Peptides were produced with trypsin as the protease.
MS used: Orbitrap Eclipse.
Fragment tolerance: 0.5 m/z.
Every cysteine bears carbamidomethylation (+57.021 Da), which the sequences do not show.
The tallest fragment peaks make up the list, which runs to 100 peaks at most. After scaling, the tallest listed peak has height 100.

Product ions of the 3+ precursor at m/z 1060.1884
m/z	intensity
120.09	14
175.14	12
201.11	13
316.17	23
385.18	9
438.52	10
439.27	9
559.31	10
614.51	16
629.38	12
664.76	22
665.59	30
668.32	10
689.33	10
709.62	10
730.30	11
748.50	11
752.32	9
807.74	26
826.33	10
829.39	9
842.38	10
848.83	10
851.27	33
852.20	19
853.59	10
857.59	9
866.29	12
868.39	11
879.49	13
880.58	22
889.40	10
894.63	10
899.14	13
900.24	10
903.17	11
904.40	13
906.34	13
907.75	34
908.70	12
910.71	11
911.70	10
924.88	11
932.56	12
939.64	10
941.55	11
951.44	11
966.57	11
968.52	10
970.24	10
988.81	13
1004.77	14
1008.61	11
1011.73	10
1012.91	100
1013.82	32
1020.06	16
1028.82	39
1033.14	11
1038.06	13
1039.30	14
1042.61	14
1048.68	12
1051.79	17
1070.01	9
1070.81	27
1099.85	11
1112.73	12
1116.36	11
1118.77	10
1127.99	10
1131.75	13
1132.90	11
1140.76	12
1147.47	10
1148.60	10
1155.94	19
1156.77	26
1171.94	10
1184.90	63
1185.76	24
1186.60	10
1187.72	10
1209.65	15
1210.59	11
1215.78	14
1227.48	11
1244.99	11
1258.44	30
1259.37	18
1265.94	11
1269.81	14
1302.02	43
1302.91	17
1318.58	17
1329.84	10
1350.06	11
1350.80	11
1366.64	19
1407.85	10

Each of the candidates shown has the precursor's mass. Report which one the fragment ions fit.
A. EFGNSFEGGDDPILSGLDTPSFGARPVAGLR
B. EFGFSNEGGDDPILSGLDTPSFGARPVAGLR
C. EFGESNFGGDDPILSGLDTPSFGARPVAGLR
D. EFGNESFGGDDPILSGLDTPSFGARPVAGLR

Answer: D
The b and y ion matches total 16 for A, 16 for B, 16 for C and 18 for D.

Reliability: 0.99
Peak identities: 175.14 is y1 +R, 614.51 is y12^2, 807.74 is y16^2, 851.27 is y17^2 +S, 907.75 is y18^2 +L, 1012.91 is y20^2 +PI, 1070.01 is y21^2 +D, 1127.99 is y22^2 +D, 1184.90 is y24^2 +GG, 1258.44 is y25^2 +F, 1302.02 is y26^2 +S, 879.49 is y9-NH3, 1209.65 is y12-H2O, 316.17 is b3-H2O, 559.31 is b5-H2O, 868.39 is b8 or b17^2, 120.09 is F immonium, 1210.59 is y12-H2O iso1